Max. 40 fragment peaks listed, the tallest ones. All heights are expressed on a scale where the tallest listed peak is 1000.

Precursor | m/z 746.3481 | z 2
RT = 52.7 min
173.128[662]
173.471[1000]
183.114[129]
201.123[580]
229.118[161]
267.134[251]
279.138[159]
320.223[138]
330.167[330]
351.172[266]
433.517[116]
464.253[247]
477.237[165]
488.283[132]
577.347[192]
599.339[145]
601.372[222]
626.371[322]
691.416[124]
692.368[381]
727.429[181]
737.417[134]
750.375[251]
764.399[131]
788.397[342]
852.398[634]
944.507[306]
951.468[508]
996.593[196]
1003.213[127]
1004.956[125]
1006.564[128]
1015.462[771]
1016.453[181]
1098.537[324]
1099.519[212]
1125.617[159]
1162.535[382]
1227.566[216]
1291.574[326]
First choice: SLEFYC(+57.02)DILGM(+15.99)K (prob. 0.99)
Theoretical neutral mass: 1490.6785 Da
Share of listed intensity explained: 56%
Backbone bonds with an ion: 8 of 11
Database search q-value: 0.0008
Observed mass: 1490.682 Da
Residues the ladder does not order: S1-L2, G10-K12
Fragment annotation: a(2) 173.128, b(2)-H2O 183.114, b(2) 201.123, internal DI 229.118, b(3) 330.167, y(3) 351.172, y(4) 464.253, b(4) 477.237, y(5) 577.347, y(6) 692.368, y(7)-CH4SO 788.397, y(7) 852.398, y(8)-CH4SO 951.468, y(8) 1015.462, y(9)-CH4SO 1098.537, y(9) 1162.535, y(10) 1291.574

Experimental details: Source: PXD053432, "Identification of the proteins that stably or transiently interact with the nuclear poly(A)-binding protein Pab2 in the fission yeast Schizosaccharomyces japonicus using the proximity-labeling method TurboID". Sample origin: Schizosaccharomyces japonicus. Cells lysed in RIPA buffer; biotinylated proteins captured on streptavidin beads, trypsin-digested, desalted on SOLAµ plates; label-free nanoLC-MS/MS (Easy-nLC 1200, 60-min C18 gradient) on Orbitrap Fusion; MaxQuant search. Sample conditions: material: vegetative cells; genotype: parental strain (untagged); treatment: no bait (parental control); extract: streptavidin enrichment of biotinylated proteins. The proteins underwent trypsin digestion. Tandem mass spectra were obtained on Orbitrap Fusion by means of HCD fragmentation.